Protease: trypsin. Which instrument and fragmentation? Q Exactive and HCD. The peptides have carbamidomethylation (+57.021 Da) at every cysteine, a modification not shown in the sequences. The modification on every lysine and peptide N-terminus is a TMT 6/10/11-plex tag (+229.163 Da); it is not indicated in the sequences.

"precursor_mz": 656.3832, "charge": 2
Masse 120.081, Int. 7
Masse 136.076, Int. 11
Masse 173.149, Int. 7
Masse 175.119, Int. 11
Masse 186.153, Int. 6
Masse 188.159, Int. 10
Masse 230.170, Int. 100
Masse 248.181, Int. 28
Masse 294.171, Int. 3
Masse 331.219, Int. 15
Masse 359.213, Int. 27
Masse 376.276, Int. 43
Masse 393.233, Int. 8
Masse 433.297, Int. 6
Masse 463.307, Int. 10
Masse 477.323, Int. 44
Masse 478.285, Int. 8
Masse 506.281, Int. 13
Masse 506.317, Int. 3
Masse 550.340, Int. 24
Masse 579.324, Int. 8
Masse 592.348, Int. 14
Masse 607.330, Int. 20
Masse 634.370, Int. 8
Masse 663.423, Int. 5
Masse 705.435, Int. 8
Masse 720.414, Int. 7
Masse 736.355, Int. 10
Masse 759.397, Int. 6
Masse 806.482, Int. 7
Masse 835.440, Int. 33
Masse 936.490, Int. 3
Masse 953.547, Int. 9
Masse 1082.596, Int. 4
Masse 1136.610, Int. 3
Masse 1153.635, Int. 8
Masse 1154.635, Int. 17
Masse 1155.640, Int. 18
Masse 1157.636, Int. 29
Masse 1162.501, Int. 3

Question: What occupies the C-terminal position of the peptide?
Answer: K, lysine.

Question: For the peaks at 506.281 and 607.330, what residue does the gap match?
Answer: With a residue mass of 101.048, threonine (T) matches the gap of 101.049.

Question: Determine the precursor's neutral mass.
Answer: Subtract 1.00728 from the m/z and multiply the result by 2: 1310.752 Da.

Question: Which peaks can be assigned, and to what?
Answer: immonium F at 120.081, tag ion at 230.170, a1 at 331.219, b1 at 359.213, y1 at 376.276, y2 at 477.323, a2 at 478.285, b2 at 506.281, y3 at 592.348, b3 at 607.330, y4 at 705.435, b4 at 720.414, y5 at 806.482, b5 at 835.440, b6 at 936.490, y6 at 953.547

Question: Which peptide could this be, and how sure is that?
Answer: EFTIDTK
P(correct): 99%

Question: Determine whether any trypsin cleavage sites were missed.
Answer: Missed sites: 0.

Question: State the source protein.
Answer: Filamin-B (FLNB, O75369), residues 1060 to 1066.

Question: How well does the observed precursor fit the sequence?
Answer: The mass error is +2.3 ppm, as the calculated m/z is 656.3817.